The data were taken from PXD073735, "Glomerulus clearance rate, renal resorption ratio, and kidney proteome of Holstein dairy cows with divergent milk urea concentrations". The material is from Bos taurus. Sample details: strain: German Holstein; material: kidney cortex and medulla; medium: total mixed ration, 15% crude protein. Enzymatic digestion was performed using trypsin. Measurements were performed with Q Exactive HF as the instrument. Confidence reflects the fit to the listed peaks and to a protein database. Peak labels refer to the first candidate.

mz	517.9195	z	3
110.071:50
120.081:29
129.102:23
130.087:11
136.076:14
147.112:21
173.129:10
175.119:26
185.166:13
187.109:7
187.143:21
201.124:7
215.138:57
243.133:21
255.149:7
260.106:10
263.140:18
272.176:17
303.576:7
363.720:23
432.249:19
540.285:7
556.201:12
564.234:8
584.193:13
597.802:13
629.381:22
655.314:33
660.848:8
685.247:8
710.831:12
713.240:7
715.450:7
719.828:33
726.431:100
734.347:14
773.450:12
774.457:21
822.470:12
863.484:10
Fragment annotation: 110.071 -> imm H | 175.119 -> y1 | 215.138 -> a2 | 243.133 -> b2 | 363.720 -> y6²⁺ | 432.249 -> y7²⁺ | 540.285 -> y9²⁺ | 597.802 -> y10²⁺ | 629.381 -> y5 | 655.314 -> y11²⁺ | 710.831 -> y12-H2O²⁺ | 719.828 -> y12²⁺ | 726.431 -> y6 | 863.484 -> y7
Hits:
* LEDDSEHPPMILR [confident]
Elemental formula: C66H106N18O23S; Share of listed intensity explained: 56%; Bonds covered: 8 of 12; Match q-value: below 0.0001; Order not fixed by the main ion series: S5-E6, P9-L12